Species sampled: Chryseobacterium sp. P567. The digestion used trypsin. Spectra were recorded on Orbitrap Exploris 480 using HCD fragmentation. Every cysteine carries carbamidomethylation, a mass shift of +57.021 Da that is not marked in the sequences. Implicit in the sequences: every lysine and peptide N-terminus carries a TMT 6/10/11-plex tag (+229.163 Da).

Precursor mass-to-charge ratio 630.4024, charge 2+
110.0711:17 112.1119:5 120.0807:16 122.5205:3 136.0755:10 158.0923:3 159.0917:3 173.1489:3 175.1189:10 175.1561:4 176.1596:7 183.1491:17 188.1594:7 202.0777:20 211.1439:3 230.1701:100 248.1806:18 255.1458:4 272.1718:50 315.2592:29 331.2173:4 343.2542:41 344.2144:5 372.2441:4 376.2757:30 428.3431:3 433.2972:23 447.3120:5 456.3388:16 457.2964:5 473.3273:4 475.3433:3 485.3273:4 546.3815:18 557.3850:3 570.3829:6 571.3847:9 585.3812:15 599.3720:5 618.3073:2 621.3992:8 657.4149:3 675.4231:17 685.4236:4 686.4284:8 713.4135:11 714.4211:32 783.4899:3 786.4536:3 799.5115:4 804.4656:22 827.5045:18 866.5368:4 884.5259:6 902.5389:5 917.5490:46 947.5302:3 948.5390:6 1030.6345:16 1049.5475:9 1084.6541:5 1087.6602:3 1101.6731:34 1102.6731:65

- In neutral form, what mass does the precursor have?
  Result 1258.790 Da; calc: (m/z − 1.00728) × 2.

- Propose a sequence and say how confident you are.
  IIEELGK
Confidence: 90%
Runners-up: LLEELGK, probability 10%
I/L variants: identical fragment masses.

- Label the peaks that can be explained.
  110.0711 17 unknown
112.1119 5 unknown
120.0807 16 unknown
122.5205 3 unknown
136.0755 10 unknown
158.0923 3 unknown
159.0917 3 unknown
173.1489 3 unknown
175.1189 10 unknown
175.1561 4 unknown
176.1596 7 unknown
183.1491 17 unknown
188.1594 7 unknown
202.0777 20 unknown
211.1439 3 unknown
230.1701 100 cleaved tag
248.1806 18 unknown
255.1458 4 unknown
272.1718 50 unknown
315.2592 29 a1
331.2173 4 unknown
343.2542 41 b1
344.2144 5 unknown
372.2441 4 unknown
376.2757 30 y1
428.3431 3 a2
433.2972 23 y2
447.3120 5 unknown
456.3388 16 b2
457.2964 5 unknown
473.3273 4 unknown
475.3433 3 unknown
485.3273 4 unknown
546.3815 18 y3
557.3850 3 a3
570.3829 6 unknown
571.3847 9 unknown
585.3812 15 b3
599.3720 5 unknown
618.3073 2 unknown
621.3992 8 prec-H2O^2
657.4149 3 y4-H2O
675.4231 17 y4
685.4236 4 unknown
686.4284 8 a4
713.4135 11 unknown
714.4211 32 b4
783.4899 3 unknown
786.4536 3 y5-H2O
799.5115 4 a5
804.4656 22 y5
827.5045 18 b5
866.5368 4 unknown
884.5259 6 b6
902.5389 5 unknown
917.5490 46 y6
947.5302 3 unknown
948.5390 6 unknown
1030.6345 16 unknown
1049.5475 9 unknown
1084.6541 5 unknown
1087.6602 3 unknown
1101.6731 34 unknown
1102.6731 65 unknown

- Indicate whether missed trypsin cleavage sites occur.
  None were missed.